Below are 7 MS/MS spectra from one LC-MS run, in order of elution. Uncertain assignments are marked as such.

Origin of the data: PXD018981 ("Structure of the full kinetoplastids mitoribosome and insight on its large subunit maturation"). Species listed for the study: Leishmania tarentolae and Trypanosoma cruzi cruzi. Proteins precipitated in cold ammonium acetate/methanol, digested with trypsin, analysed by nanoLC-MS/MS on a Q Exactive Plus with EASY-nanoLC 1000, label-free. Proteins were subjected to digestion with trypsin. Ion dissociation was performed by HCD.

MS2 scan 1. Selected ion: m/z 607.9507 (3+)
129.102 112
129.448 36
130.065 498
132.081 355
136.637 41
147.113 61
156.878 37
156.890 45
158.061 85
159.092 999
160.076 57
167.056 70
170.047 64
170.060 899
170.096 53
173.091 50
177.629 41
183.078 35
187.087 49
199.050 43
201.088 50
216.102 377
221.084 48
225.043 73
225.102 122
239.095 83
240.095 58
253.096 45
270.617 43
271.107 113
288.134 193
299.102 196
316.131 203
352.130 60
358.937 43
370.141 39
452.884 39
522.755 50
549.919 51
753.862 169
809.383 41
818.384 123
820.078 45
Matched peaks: y1-H2O (129.102), y1 (147.113), W immonium (159.092), a2 (288.134), b2 (316.131), y13 2+ (753.862), y14-H2O 2+ (809.383), y14 2+ (818.384)
Best hit: WEAEEARNTEERSSK (possible, 60%)

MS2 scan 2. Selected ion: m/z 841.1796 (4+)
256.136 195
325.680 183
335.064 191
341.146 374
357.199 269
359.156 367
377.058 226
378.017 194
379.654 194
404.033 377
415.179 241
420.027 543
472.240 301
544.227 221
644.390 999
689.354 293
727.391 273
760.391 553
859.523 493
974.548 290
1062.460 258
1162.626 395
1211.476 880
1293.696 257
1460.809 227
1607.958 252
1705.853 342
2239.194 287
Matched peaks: no ion series assigned
Best hit: none found

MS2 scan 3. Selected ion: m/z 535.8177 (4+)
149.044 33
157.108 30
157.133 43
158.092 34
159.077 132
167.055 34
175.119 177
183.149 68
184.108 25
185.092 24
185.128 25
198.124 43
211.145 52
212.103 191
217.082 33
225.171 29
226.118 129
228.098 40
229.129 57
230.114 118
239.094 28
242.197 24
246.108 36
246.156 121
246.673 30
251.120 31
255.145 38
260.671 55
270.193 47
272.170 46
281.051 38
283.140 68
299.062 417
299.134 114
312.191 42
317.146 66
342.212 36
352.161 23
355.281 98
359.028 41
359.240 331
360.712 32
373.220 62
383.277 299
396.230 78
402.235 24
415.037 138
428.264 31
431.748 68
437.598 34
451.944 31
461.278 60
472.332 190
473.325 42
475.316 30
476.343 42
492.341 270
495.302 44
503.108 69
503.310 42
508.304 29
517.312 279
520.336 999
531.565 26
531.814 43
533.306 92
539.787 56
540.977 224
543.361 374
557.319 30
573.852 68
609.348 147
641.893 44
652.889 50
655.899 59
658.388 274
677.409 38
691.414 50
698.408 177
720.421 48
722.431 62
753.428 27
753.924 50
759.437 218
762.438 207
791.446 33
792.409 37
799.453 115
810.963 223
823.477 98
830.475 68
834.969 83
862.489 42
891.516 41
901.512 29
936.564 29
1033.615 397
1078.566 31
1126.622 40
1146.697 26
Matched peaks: no ion series assigned
Best hit: none found

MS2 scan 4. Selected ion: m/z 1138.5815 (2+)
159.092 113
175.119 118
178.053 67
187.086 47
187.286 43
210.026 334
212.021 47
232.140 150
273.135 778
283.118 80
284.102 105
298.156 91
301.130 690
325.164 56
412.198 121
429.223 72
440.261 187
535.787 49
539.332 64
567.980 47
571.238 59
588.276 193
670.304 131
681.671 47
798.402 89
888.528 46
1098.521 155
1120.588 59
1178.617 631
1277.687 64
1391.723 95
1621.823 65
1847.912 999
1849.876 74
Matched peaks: no ion series assigned
Best hit: no reliable match

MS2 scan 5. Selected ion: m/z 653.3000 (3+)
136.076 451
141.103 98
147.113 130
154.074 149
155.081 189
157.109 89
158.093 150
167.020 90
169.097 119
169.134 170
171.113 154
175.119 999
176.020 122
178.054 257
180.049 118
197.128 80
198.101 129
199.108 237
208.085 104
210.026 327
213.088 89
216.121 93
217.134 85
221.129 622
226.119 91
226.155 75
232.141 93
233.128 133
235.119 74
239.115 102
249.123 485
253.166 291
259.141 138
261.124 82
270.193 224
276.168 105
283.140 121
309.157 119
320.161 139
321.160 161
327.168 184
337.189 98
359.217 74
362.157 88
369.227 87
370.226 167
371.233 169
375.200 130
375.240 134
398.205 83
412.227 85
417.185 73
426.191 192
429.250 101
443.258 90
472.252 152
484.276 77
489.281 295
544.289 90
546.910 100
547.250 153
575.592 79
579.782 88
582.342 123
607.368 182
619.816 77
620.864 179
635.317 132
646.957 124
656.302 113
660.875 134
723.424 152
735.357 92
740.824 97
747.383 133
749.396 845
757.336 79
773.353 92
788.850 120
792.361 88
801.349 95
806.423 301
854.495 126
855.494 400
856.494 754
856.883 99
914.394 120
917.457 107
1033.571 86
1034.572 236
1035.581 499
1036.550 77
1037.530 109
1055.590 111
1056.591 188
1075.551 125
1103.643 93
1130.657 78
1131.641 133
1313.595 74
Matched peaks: no ion series assigned
Best hit: unknown

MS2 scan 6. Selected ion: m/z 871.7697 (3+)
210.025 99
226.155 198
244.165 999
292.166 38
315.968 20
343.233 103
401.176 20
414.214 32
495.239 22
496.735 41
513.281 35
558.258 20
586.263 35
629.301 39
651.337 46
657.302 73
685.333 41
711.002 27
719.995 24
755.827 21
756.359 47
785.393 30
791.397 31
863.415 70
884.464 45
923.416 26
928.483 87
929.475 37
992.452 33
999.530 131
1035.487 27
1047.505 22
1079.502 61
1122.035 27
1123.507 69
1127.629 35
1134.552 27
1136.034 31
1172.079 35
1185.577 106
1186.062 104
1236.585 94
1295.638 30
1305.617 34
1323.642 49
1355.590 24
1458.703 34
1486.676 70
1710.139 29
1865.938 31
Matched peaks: y2-H2O (226.155), y2 (244.165), y3 (343.233), y16-NH3 2+ (863.415), b21 2+ (1079.502), b22 2+ (1136.034), b23 2+ (1185.577)
Best hit: SSKDALTPAEEGRGGMQGQQELVPK (possible, 60%)

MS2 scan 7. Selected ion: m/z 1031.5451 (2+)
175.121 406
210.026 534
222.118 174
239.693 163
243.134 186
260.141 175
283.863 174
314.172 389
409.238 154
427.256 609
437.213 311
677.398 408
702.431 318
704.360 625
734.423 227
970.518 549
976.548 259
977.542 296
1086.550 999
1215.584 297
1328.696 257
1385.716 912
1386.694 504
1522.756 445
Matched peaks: no ion series assigned
Best hit: unidentified